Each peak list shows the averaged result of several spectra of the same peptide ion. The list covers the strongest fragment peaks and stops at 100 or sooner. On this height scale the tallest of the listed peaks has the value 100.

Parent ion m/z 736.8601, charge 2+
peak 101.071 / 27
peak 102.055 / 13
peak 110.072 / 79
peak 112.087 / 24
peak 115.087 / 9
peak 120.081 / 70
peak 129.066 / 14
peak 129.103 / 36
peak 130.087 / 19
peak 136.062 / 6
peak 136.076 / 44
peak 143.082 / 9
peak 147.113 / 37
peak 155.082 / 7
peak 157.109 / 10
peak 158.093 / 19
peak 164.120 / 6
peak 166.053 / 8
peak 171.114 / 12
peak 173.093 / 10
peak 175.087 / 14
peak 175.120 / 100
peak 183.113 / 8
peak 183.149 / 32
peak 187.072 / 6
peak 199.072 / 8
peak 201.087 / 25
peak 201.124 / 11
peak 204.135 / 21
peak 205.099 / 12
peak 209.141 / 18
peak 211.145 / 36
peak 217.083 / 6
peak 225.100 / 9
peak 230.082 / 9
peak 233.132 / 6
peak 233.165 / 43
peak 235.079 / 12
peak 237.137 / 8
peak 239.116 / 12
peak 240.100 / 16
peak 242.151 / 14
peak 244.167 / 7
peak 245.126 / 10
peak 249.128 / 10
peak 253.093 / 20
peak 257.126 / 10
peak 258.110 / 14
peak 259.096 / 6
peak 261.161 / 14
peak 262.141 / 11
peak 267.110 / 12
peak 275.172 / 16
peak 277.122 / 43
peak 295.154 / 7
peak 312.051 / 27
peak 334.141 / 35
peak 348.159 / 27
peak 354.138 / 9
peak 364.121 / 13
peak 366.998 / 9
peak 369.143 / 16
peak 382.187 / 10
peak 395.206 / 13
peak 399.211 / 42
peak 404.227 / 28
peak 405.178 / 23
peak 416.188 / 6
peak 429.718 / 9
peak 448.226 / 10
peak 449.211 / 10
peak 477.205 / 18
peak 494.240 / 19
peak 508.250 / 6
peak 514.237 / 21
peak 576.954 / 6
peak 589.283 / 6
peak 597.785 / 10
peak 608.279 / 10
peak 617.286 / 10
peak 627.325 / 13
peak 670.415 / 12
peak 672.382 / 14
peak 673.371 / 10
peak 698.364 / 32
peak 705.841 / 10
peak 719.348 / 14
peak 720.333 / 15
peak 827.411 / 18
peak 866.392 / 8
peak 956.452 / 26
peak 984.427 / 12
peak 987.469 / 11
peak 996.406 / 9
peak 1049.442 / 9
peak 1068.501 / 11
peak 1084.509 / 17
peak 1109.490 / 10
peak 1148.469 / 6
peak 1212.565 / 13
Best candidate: FLQQEEAIDSHR [99%]
Cleavages seen: 9 of 11
From protein: Polyamine aminopropyltransferase (speE, P09158)
Location: 196-207
Protein's organism: Escherichia coli
Fragment ions: [(101.071, "Imm-Q"), (102.055, "Imm-E"), (110.072, "Imm-H"), (112.087, "Imm-R-NH3"), (120.081, "Imm-F"), (157.109, "y1-H2O"), (158.093, "y1-NH3"), (175.120, "y1"), (233.165, "a2"), (261.161, "b2"), (295.154, "y2-NH3"), (382.187, "y3-NH3"), (399.211, "y3"), (514.237, "y4"), (597.785, "y10-H2O++"), (627.325, "y5"), (698.364, "y6"), (827.411, "y7"), (956.452, "y8"), (1084.509, "y9"), (1212.565, "y10")]

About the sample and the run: Sample source (organism): Escherichia coli. Ion dissociation was performed by HCD.